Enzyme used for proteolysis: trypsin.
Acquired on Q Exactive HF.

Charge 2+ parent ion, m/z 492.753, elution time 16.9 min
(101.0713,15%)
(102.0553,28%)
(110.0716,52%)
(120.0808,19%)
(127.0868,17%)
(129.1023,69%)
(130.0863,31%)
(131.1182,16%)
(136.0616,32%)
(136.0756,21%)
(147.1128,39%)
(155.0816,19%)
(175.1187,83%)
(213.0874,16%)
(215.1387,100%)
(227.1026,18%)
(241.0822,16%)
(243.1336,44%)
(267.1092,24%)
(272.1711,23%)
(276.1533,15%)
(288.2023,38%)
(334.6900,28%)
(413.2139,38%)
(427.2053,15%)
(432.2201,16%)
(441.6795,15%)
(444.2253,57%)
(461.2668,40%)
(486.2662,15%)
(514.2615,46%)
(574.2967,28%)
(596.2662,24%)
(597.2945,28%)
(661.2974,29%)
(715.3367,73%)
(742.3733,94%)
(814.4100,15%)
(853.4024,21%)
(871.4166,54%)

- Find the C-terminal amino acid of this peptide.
  Lysine, i.e. K.

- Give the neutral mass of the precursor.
  It comes to 983.491 Da, via (m/z − 1.00728) × 2.

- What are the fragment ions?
  147.1128: y1, 276.1533: y2, 413.2139: y3, 742.3733: y6, 871.4166: y7, 243.1336: b2, 129.1023: y1-H2O, 130.0863: y1-NH3, 853.4024: y7-H2O, 427.2053: y7-H2O++, 215.1387: a2, 102.0553: E immonium, 110.0716: H immonium

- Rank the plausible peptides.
  1) IESLEHEK (prob. 99%)

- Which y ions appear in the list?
  y1, y2, y3, y6 and y7.

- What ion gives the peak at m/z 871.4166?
  At m/z 871.4166: y7, corresponding to the last 7 residues (ESLEHEK), charge 1+.

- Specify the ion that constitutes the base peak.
  m/z 215.1387 is assigned as a2, that is, the first 2 residues (IE), charge 1+, minus CO.